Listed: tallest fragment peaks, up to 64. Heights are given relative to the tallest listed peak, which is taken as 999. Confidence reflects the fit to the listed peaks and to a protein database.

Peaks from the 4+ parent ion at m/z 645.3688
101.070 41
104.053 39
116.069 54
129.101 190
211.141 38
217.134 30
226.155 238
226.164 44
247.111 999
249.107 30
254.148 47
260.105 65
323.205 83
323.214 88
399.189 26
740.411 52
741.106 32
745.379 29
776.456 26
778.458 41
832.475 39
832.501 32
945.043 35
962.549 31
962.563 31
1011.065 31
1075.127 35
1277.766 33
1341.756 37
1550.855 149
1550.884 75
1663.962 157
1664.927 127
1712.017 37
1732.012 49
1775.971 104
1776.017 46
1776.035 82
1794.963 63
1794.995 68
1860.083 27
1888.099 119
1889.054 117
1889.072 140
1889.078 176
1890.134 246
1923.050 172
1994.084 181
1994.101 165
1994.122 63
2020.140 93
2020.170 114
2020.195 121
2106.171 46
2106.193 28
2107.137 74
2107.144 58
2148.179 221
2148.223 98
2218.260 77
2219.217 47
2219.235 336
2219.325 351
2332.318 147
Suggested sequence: PKPPKPVSKMRM[+15.9949]ATPLLMQALPM
Est. probability: 45%
Lower-ranked matches: PKPPKPVSKM[+15.9949]RMATPLLMQALPM, probability 45%
The site of the modification is ambiguous.
From protein: HLA class II histocompatibility antigen gamma chain (CD74, P04233)
Taxon: Homo sapiens
Neutral mass: 2577.446 Da
Fragment ions for the leading candidate: 247.11 (y2) | 226.16 (b2) | 323.21 (b3) | 1776.02 (b16) | 1889.08 (b17) | 945.04 (b17^2) | 2020.14 (b18) | 2148.18 (b19) | 2219.22 (b20) | 740.41 (b20^3) | 2332.32 (b21) | 1712.02 (b16-CH4SO) | 101.07 (Imm-Q) | 104.05 (Imm-M)

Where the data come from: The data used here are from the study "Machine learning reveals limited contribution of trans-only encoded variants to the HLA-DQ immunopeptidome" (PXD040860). Sample source (organism): Homo sapiens. Conditions of this sample: run type: fraction series; strain: IHW09023; material: HLA-homozygous B lymphoblastoid cells; medium: RPMI with 15% fetal bovine serum and sodium pyruvate; extract: HLA-DQ-bound peptides (SPVL3 antibody affinity eluate); fraction: RP-HPLC fraction 24. The experiment did not involve protease digestion of the sample. MS used: TripleTOF 5600.